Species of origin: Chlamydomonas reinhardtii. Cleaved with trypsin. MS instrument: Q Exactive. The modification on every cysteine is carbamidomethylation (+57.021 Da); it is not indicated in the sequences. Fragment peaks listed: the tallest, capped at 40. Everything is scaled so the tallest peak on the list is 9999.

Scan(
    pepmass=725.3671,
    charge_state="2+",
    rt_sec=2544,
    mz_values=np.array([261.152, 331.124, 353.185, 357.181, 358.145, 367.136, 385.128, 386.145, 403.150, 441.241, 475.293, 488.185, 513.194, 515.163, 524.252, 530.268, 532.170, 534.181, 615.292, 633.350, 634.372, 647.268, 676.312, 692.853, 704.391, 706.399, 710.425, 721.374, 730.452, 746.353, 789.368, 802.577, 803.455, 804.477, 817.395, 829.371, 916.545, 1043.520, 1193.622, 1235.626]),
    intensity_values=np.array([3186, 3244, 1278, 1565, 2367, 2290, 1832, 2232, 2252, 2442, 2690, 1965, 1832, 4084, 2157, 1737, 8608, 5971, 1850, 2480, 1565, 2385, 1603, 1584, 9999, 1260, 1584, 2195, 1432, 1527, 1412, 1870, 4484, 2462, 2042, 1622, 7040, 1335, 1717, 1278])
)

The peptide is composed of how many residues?
Its length is 14 residues.

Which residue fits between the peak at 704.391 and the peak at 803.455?
The spacing of 99.064 matches valine (V), whose residue mass is 99.068.

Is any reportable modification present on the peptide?
Yes, modified as follows: deamidation on Q1.

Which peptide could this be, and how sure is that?
Q(deam)SDAMIVAGTLTNK (95%)

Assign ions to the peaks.
261.152: y2
385.128: b4-H2O
403.150: b4
475.293: y4
534.181: b5
633.350: y6
647.268: b6
704.391: y7
746.353: b7
803.455: y8
916.545: y9